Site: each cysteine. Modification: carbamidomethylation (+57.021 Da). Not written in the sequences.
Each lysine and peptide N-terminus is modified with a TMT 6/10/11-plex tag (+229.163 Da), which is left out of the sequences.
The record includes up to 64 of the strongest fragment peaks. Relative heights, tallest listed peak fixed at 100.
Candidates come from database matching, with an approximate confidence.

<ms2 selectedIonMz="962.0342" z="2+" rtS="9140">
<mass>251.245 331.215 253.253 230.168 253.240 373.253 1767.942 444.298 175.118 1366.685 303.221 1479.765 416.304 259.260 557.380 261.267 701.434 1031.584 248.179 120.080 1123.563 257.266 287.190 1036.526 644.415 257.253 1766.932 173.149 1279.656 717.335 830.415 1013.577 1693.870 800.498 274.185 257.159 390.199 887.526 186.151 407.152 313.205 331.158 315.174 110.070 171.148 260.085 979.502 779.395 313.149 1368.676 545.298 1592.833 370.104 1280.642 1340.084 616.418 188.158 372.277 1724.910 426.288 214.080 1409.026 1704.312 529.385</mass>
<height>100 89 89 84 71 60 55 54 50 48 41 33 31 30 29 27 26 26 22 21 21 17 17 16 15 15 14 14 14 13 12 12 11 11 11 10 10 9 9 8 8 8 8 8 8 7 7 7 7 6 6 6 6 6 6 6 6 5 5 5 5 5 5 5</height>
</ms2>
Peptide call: TIISGVSGSIFSGDVVR (99%)
Calculated monoisotopic mass: 1922.0676 Da
Bond coverage: 14 of 16
Order not shown by the fragments: F11-S12, G13-D14
Assignments:
* 120.080 = immonium F
* 175.118 = y1
* 230.168 = whole tag
* 257.159 = y2-NH3
* 260.085 = int SGD
* 274.185 = y2
* 303.221 = a1
* 331.158 = int SGVS
* 331.215 = b1
* 373.253 = y3
* 407.152 = int FSGD
* 416.304 = a2
* 426.288 = b2-H2O
* 444.298 = b2
* 529.385 = a3
* 545.298 = y5
* 557.380 = b3
* 616.418 = a4
* 644.415 = b4
* 701.434 = b5
* 779.395 = y7
* 800.498 = b6
* 887.526 = b7
* 979.502 = y9
* 1013.577 = b9-H2O
* 1031.584 = b9
* 1036.526 = y10
* 1123.563 = y11
* 1279.656 = y13
* 1366.685 = y14
* 1479.765 = y15
* 1592.833 = y16

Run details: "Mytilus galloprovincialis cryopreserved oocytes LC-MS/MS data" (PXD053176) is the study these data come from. The analysed material came from Mytilus galloprovincialis. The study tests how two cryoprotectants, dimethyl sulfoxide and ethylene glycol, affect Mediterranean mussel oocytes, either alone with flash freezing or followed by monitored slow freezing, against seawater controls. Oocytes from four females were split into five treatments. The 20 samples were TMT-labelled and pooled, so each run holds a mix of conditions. Recorded for this sample: material: oocytes; multiplexed conditions: seawater control, DMSO 1.5 M, ethylene glycol 1.5 M, each cryoprotectant with flash freezing or monitored slow freezing; fraction: 7. Digestion protease: trypsin. The instrument in this experiment was LTQ Orbitrap Elite.